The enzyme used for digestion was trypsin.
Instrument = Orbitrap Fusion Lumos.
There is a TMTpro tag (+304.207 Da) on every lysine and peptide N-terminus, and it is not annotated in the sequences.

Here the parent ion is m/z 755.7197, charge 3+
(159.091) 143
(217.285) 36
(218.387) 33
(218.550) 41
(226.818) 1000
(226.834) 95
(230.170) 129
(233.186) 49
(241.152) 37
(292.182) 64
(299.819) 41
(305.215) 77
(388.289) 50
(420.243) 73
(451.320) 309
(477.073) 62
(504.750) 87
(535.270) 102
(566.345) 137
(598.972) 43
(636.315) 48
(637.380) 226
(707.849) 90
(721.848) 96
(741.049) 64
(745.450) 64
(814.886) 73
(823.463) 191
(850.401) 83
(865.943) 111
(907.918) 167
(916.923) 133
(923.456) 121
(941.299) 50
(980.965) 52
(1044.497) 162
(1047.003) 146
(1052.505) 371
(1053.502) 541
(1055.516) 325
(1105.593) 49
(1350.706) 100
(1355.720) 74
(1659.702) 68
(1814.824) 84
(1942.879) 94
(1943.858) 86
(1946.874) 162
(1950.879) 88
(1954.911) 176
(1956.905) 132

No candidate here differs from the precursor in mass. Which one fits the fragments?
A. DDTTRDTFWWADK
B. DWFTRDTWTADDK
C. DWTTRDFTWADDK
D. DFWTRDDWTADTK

A (DDTTRDTFWWADK). In terms of matched b and y ions, the counts are 15 for A, 7 for B, 7 for C and 5 for D.

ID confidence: firm
Ions assigned: 159.091: immonium W | 305.215: intact tag | 420.243: b(1) | 451.320: y(1) | 504.750: b(6)^2 | 535.270: b(2) | 566.345: y(2) | 636.315: b(3) | 637.380: y(3) | 721.848: b(9)^2 | 814.886: b(10)^2 | 823.463: y(4) | 850.401: b(11)^2 | 865.943: y(11)^2 | 907.918: b(12)^2 | 923.456: y(12)^2 | 1814.824: b(12)